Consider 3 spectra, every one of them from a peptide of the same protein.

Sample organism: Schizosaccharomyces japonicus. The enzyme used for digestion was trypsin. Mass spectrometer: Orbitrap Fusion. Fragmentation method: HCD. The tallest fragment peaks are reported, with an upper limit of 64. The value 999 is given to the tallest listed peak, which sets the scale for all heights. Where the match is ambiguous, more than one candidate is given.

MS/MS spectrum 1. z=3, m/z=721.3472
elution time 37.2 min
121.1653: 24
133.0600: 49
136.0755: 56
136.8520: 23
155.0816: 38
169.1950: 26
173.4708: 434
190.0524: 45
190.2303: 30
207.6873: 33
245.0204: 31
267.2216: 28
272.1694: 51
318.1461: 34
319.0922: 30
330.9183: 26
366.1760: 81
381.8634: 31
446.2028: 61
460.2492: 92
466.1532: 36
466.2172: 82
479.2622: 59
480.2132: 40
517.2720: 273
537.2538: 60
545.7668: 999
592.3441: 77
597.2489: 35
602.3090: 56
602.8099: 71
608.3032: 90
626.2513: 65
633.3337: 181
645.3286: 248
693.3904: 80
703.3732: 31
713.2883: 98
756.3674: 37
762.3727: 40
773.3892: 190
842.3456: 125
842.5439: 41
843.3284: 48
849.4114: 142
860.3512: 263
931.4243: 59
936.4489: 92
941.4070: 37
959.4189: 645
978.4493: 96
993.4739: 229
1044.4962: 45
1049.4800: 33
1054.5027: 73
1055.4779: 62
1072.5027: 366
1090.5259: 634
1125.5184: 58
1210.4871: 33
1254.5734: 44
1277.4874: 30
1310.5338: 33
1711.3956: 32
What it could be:
#1 TNDSHASFVLPGYQQGPTSR, very high, 99%
Matched peaks:
y4: 460.2492
y5: 517.2720
y6: 645.3286
y7: 773.3892
y8: 936.4489
y9: 993.4739
y10: 1090.5259
y10^2+: 545.7668
y11^2+: 602.3090
b6: 626.2513
b7: 713.2883
b8: 860.3512
b9: 959.4189
b9^2+: 480.2132
b10: 1072.5027
y7-17: 756.3674
y10-17^2+: 537.2538
b8-18: 842.3456
b8-17: 843.3284
b9-18: 941.4070
b10-17: 1055.4779
a9: 931.4243
int. PG: 155.0816
int. PGY: 318.1461
int. PGYQ: 446.2028
imm Y: 136.0755
y11^2+ isotope: 602.8099

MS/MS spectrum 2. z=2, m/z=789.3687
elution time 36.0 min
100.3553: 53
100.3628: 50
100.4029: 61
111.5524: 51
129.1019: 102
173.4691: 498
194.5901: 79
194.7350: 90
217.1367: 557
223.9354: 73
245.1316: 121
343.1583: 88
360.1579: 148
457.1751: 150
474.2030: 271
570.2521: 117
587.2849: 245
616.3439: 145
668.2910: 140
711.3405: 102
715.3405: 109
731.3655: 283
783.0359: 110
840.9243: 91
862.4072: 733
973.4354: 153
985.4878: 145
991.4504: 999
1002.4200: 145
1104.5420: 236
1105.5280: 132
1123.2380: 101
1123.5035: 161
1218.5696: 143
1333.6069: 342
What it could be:
#1 MIDNLEMDNQNIK, very high, 99%
Matched peaks:
y5: 616.3439
y6: 731.3655
y7: 862.4072
y8: 991.4504
y9: 1104.5420
y10: 1218.5696
y11: 1333.6069
b2: 245.1316
b3: 360.1579
b4: 474.2030
b5: 587.2849
y1-18: 129.1019
y8-18: 973.4354
y12-17^2+: 715.3405
b4-17: 457.1751
b5-17: 570.2521
a2: 217.1367
int. IDN: 343.1583

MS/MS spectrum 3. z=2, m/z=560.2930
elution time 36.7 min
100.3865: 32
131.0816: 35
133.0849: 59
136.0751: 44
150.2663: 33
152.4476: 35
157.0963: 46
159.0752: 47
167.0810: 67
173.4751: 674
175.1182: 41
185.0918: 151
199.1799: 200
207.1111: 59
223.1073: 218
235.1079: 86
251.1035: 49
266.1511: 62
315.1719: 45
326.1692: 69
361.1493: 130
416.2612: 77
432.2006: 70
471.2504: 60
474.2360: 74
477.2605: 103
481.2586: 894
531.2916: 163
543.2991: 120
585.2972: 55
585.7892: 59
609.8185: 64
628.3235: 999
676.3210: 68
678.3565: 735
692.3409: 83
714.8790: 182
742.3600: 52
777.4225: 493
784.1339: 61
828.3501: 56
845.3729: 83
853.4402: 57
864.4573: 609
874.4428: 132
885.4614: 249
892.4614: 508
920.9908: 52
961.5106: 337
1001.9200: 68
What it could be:
#1 ASPSVFDQIR, very high, 99%
Matched peaks:
y1: 175.1182
y3: 416.2612
y4: 531.2916
y5: 678.3565
y6: 777.4225
y7: 864.4573
y8: 961.5106
y8^2+: 481.2586
b2: 159.0752
a2: 131.0816

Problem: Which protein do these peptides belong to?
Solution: CCAAT-binding factor complex subunit Php5 (php5, B6JXD4).

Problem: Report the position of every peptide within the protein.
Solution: MIDNLEMDNQNIK (47-59), TNDSHASFVLPGYQQGPTSR (150-169), ASPSVFDQIR (170-179).

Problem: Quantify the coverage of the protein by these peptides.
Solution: The sequence coverage is 43 of 431 residues, equal to 10%.